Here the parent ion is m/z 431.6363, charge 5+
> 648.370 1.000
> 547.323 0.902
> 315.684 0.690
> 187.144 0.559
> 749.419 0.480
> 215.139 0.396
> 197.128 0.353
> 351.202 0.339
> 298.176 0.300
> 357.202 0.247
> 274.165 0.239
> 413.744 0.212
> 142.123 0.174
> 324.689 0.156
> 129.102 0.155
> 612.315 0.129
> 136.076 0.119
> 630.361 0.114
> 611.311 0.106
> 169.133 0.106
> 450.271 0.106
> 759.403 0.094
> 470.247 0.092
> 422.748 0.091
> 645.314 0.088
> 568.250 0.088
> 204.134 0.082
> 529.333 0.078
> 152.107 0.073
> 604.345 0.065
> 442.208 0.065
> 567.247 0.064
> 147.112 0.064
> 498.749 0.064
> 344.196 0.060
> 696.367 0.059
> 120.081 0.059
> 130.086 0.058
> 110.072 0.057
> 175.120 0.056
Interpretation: C(+57.02)RSAGIKVIMVTGDHPITAK, probability 0.60; or another sequence or form, probability 0.40
Annotation: imm H at 110.072 | y1-H2O at 129.102 | y1-NH3 at 130.086 | y1 at 147.112 | y6-H2O++ at 324.689 | y9++ at 470.247 | y5 at 529.333 | b6 at 645.314 | y6-H2O at 648.370
Likely interfering peptide: LTTPVFGK (2+, m/z 431.76): y2 at 204.134 | b2 at 215.139 | y3 at 351.202 | y4 at 450.271 | y5 at 547.323 | y7 at 749.419

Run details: Sample: Mus musculus. Peptides were generated by digestion with trypsin.